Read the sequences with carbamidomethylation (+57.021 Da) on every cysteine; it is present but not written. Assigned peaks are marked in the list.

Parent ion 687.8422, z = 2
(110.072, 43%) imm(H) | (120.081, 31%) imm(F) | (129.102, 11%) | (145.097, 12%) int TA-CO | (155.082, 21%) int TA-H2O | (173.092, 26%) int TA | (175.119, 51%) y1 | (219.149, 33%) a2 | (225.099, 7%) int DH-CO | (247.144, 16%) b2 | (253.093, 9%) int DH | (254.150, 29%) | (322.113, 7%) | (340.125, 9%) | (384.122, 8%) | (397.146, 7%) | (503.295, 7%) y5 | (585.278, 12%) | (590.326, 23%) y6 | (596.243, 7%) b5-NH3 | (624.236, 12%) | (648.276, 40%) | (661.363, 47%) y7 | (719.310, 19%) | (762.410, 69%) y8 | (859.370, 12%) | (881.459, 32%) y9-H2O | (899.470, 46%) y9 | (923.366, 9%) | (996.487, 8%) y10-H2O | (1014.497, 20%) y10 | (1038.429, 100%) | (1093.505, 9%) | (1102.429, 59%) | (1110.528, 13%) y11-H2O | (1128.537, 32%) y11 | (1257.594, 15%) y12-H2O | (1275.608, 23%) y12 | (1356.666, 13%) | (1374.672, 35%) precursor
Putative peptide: VFNDHTASATGVR [high]
Mods: none; Precursor mass error: +0.8 ppm; Bonds covered: 9 of 12; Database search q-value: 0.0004; From protein: Pre-mRNA-processing factor 19 (LOC118267033, A0A2H1VX99); Protein positions: 465-477; Species: Spodoptera frugiperda; Precursor neutral mass: 1373.670 Da; Order taken from the database: A9-V12

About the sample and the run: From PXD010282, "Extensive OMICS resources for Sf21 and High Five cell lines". Species listed for the study: Spodoptera frugiperda and Trichoplusia ni. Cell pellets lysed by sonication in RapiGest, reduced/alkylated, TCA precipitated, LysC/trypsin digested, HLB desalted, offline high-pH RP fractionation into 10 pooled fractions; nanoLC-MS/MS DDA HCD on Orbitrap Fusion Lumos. Recorded for this sample: strain: Sf21; material: cells; extract: tryptic peptides, high pH reversed-phase prefractionated; method: MaxQuant Andromeda peak list, HCD FTMS. Protease: trypsin. The software merged each recognised isotope cluster into one peak at charge 1.